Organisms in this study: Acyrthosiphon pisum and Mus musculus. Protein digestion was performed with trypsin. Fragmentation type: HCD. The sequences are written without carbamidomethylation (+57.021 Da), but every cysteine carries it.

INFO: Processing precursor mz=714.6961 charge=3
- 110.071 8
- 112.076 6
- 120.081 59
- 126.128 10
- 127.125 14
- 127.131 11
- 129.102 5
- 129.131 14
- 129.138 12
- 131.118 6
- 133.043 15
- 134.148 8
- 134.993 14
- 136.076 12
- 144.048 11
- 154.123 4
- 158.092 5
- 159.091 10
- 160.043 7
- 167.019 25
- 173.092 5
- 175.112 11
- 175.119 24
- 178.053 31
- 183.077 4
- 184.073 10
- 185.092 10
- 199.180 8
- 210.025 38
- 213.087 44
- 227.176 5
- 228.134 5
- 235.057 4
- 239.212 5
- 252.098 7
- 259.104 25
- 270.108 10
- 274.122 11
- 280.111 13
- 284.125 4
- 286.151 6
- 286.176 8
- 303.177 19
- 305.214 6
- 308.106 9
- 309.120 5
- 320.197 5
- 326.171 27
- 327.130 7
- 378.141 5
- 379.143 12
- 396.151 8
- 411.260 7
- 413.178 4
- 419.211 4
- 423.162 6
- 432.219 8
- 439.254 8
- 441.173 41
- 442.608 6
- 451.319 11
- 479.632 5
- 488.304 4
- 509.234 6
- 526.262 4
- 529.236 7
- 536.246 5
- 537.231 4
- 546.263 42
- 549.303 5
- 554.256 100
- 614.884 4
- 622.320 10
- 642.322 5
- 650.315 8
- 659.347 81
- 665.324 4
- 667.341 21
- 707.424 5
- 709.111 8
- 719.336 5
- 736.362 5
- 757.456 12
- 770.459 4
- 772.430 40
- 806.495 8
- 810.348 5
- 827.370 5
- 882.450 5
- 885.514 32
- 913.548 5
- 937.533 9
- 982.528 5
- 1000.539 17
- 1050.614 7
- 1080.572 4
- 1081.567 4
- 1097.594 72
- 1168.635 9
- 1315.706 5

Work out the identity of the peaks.
y1+ 175.119
y2+ 303.177
y3+ 432.219
y4+ 546.263
y5+ 659.347
y6+ 772.430
y7+ 885.514
y8+ 1000.539
y9+ 1097.594
y9++ 549.303
y10+ 1168.635
y11+ 1315.706
b2+ 183.077
b3+ 270.108
b4+ 327.130
b5+ 441.173
b6+ 554.256
b7+ 667.341
b8+ 827.370
y1-NH3+ 158.092
y2-NH3+ 286.151
y4-NH3+ 529.236
y5-NH3+ 642.322
y8-H2O+ 982.528
y9-NH3+ 1080.572
b3-H2O+ 252.098
b4-H2O+ 309.120
b5-H2O+ 423.162
b6-H2O+ 536.246
b6-NH3+ 537.231
b7-NH3+ 650.315
b8-NH3+ 810.348
a5+ 413.178
a6+ 526.262
PD-CO internal 185.092
LL-CO internal 199.180
PD internal 213.087
LL internal 227.176
NL internal 228.134
SGN internal 259.104
LC internal 274.122
CF-CO internal 280.111
APD internal 284.125
CF internal 308.106
PDL internal 326.171
CFA internal 379.143
PDLI internal 439.254
immonium F 120.081
immonium C(cam) 133.043
y9-NH3+ 13C 1081.567

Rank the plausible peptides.
[Gln->pyro-Glu]-QASGNLLCFAPDLIINEQR (prob. 99%)

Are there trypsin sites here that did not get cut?
The peptide contains none.

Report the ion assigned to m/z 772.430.
Ion: y6+. m/z: 772.430. Corresponds to the last 6 residues (IINEQR), charge 1+.